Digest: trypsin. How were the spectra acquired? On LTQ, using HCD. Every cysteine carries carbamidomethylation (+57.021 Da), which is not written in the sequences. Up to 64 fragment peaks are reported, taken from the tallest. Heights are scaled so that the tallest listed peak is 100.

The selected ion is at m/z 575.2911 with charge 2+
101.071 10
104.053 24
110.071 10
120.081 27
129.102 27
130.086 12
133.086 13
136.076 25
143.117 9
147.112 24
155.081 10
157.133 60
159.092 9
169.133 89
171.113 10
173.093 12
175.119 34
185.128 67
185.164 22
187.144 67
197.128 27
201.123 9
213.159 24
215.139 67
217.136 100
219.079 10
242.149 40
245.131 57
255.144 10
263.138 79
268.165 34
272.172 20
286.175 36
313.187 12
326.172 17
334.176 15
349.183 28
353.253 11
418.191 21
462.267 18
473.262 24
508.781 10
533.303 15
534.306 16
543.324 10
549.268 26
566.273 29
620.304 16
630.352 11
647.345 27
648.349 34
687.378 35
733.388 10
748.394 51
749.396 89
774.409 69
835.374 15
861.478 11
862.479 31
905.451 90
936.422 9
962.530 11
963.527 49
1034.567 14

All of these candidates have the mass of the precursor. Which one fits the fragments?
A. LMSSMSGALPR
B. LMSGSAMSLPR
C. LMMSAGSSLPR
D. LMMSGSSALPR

Answer: D (LMMSGSSALPR).

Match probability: 0.99
Marked peaks: 104.053 [imm(M)]; 175.119 [y(1)]; 217.136 [a(2)]; 245.131 [b(2)]; 255.144 [y(2)-NH3]; 272.172 [y(2)]; 543.324 [y(5)]; 630.352 [y(6)]; 687.378 [y(7)]; 774.409 [y(8)]; 905.451 [y(9)]